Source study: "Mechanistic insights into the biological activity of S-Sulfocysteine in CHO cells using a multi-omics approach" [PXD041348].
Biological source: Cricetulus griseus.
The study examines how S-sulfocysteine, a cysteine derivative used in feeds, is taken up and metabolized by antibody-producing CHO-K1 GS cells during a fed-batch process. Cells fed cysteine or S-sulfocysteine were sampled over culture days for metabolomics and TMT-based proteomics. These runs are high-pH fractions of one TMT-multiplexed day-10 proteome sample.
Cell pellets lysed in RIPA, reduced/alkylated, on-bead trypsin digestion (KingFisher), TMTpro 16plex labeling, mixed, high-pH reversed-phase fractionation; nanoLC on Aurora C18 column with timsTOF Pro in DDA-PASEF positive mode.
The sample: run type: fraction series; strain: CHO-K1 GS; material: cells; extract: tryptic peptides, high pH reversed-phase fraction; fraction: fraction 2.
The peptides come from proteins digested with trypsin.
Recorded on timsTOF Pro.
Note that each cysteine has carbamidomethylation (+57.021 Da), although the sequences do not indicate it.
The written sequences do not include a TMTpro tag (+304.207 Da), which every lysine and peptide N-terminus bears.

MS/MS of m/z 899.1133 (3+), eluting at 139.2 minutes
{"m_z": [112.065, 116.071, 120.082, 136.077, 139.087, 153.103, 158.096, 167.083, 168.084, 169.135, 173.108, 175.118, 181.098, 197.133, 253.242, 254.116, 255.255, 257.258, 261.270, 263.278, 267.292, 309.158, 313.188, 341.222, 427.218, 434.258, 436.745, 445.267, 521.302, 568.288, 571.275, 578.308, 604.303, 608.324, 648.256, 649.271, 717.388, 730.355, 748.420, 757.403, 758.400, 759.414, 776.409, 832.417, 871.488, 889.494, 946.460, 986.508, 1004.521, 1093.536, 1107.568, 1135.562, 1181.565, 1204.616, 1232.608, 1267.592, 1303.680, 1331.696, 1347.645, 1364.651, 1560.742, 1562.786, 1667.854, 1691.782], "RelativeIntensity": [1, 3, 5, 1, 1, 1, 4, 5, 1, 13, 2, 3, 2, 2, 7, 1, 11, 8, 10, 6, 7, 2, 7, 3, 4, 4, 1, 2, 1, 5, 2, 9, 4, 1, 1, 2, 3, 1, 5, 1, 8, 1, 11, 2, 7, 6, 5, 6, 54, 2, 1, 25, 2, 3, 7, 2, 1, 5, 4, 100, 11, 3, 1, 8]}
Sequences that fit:
- ESGPTLDMPVPSSFNDITQEAR (99%)
Elemental formula: C109[13C]7H184N28[15N]2O41S
Calculated monoisotopic mass: 2694.3132 Da
Share of listed intensity explained: 70%
Bond coverage: 15 of 21
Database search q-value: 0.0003
Neutral mass: 2694.318 Da
Order not fixed by the main ion series: S2-G3, P4-T5, T18-A21
Peak identities:
120.08,immonium F
175.12,y(1)
427.22,internal PTLD
434.26,b(1)
578.31,b(3)
604.30,y(5)
717.39,y(6)
748.42,a(5)
758.40,b(5)-H2O
776.41,b(5)
832.42,y(7)
871.49,b(6)-H2O
889.49,b(6)
946.46,y(8)
986.51,b(7)-H2O
1004.52,b(7)
1093.54,y(9)
1107.57,a(8)
1135.56,b(8)
1204.62,a(9)
1232.61,b(9)
1267.59,y(11)
1303.68,a(10)
1331.70,b(10)
1364.65,y(12)
1560.74,y(14)
1691.78,y(15)